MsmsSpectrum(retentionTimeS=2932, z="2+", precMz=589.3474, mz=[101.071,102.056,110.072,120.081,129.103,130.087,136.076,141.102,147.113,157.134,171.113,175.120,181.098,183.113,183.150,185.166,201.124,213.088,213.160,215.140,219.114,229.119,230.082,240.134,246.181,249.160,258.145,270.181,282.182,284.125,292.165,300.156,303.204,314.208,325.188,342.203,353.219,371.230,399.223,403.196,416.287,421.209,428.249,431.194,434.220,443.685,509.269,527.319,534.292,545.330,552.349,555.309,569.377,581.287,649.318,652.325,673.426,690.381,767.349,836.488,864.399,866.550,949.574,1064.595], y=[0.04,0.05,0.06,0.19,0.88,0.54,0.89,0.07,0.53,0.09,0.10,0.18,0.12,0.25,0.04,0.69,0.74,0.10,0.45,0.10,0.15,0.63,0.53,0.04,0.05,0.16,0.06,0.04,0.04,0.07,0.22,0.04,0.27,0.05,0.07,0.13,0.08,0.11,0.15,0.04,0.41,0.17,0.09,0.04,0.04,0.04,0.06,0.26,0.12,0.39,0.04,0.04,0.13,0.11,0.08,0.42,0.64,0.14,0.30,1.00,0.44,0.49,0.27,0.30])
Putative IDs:
1) LDIYKELGVK, 0.99
Modified residues: none
Molecular formula: C55H92N12O16
Calculated mass: 1176.6754 Da
Error: +4.1 ppm
Matched intensity: 62%
Backbone bonds with an ion: 9 of 9
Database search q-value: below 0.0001
From protein: D-lactate dehydrogenase (HMPREF9195_01426, A0AA87NM46)
Protein positions: 62-71
Order not fixed by the main ion series: none
Explained peaks: imm. E (102.056) | y_1-H2O (129.103) | y_1-NH3 (130.087) | imm. Y (136.076) | y_1 (147.113) | int. LG (171.113) | a_2 (201.124) | b_2 (229.119) | int. KE-H2O (240.134) | y_2 (246.181) | int. KE (258.145) | int. LGV (270.181) | int. YK (292.165) | int. ELG (300.156) | y_3 (303.204) | a_3 (314.208) | b_3 (342.203) | int. KEL-H2O (353.219) | int. KEL (371.230) | int. ELGV (399.223) | int. YKE-H2O (403.196) | y_4 (416.287) | int. YKE (421.209) | int. KELG (428.249) | y_5-H2O (527.319) | int. IYKE (534.292) | y_5 (545.330) | y_6 (673.426) | y_7 (836.488) | y_8 (949.574) | y_9 (1064.595)

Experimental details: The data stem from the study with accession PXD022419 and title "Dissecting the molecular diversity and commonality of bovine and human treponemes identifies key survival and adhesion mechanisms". The protease used was trypsin. Instrument | Q Exactive.